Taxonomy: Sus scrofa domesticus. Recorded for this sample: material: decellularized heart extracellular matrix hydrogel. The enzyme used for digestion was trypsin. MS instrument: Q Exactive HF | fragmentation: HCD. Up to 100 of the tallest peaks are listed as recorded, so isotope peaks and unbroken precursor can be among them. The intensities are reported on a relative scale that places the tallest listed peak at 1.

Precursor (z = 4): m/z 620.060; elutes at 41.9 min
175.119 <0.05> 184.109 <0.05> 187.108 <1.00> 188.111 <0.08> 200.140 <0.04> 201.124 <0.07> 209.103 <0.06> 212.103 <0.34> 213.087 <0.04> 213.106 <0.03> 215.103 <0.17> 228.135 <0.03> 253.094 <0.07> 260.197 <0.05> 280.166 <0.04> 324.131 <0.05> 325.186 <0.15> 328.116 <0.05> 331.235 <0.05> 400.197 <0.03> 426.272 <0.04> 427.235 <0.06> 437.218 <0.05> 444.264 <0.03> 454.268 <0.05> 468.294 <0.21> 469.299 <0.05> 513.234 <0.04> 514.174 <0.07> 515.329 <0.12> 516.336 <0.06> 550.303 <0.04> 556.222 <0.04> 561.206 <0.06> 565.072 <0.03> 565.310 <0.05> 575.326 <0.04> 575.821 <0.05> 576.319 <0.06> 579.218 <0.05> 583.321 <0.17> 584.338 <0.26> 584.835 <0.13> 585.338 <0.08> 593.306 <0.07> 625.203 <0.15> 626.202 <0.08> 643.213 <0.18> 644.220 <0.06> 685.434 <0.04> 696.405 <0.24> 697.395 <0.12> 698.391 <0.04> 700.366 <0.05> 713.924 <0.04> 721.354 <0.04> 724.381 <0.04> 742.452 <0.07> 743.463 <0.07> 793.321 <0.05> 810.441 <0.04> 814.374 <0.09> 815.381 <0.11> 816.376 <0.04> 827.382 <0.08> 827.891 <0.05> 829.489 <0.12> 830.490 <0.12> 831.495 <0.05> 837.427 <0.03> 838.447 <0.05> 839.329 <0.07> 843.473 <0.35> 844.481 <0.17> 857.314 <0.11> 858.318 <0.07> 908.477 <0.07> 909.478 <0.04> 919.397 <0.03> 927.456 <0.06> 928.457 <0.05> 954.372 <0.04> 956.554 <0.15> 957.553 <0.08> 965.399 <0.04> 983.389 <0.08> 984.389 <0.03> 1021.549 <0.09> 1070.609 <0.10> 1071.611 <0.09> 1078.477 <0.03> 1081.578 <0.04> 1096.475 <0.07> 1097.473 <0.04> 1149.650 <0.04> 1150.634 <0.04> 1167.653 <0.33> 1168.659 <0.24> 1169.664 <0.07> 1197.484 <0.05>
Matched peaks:
m/z 260.20: y2 +LK
m/z 331.24: y3 +A
m/z 468.29: y4 +H
m/z 583.32: y5 +D
m/z 696.41: y6 +L
m/z 843.47: y7 +F
m/z 956.55: y8 +L
m/z 1070.61: y9 +N
m/z 1167.65: y10 +P
m/z 584.34: y10++
m/z 215.10: b2 +DV
m/z 857.31: b7
m/z 954.37: b8 +P
m/z 1197.48: b11 +VSG
m/z 565.31: y5-H2O
m/z 1149.65: y10-H2O
m/z 1150.63: y10-NH3
m/z 575.33: y10-H2O++
m/z 575.82: y10-NH3++
m/z 187.11: a2
m/z 184.11: internal-PN-CO
m/z 200.14: internal-NL-CO
m/z 209.10: internal-HA
m/z 212.10: internal-PN
m/z 213.09: internal-DP
m/z 228.14: internal-NL
m/z 253.09: internal-HD
m/z 324.13: internal-DHA
m/z 325.19: internal-LPN
m/z 437.22: internal-LDHA
m/z 454.27: internal-PVSGL
m/z 514.17: internal-NM[Oxidation]HD
m/z 585.34: internal-PNLFL
m/z 700.37: internal-PNLFLD
m/z 188.11: a2 13C
m/z 213.11: internal-PN 13C
m/z 469.30: y4 13C
m/z 576.32: y10-NH3++ 13C
m/z 584.84: y10++ 13C
m/z 844.48: y7 13C
m/z 858.32: b7 13C
m/z 957.55: y8 13C
m/z 1071.61: y9 13C
m/z 1168.66: y10 13C
m/z 1169.66: y10 13C2
Matches: {"DVENM[Oxidation]HDPVSGLPNLFLDHALK": "98%"}
PTMs: oxidation on M5 | Calculated monoisotopic mass: 2476.2057 Da | Explained intensity: 63% | Backbone bonds with an ion: 13 of 21 | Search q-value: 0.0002 | Measured neutral mass: 2476.211 Da | Residues the ladder does not order: D1-V2, E3-D7, V9-G11, L21-K22